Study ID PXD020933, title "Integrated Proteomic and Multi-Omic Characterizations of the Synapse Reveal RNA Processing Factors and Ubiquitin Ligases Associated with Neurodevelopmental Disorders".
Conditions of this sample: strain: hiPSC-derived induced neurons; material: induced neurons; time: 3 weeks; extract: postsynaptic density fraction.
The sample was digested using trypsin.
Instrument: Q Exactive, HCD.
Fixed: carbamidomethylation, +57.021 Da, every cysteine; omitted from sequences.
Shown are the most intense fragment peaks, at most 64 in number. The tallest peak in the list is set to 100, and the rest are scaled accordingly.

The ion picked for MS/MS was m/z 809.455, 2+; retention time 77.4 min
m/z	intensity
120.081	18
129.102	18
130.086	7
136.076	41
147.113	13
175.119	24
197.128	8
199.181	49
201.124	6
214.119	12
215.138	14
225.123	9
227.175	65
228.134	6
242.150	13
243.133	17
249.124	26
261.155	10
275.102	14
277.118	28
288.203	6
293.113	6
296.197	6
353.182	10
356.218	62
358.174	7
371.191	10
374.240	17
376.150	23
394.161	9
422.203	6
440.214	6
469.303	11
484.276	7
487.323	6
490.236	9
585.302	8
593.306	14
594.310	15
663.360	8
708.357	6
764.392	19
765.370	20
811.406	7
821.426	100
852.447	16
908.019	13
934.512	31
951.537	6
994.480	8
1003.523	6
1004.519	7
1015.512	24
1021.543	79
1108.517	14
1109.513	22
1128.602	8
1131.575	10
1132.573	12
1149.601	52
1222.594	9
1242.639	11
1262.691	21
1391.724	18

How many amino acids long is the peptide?
Number of residues: 14.

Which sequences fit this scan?
- LLELQSIGTNNFLR, 0.99

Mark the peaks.
y1 = 175.12, y2 = 288.20, y5 = 663.36, y7 = 821.43, y8 = 934.51, y9 = 1021.54, y10 = 1149.60, y11 = 1262.69, y12 = 1391.72, b2 = 227.18, b3 = 356.22, b4 = 469.30, y9-17 = 1004.52, y10-17 = 1132.57, a2 = 199.18, internal-SI = 201.12, internal-LE-28 = 215.14, internal-LE-18 = 225.12, internal-LQ = 242.15, internal-LE = 243.13, internal-ELQ-18 = 353.18, internal-ELQ = 371.19, internal-LELQ = 484.28, imm. F = 120.08

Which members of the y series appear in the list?
y1, y2, y5, y7, y8, y9, y10, y11 and y12.

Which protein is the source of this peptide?
Mitochondrial proton/calcium exchanger protein (LETM1, O95202, Homo sapiens), residues 332 to 345 (shared; other genes: 1).

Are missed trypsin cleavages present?
Missed sites: 0.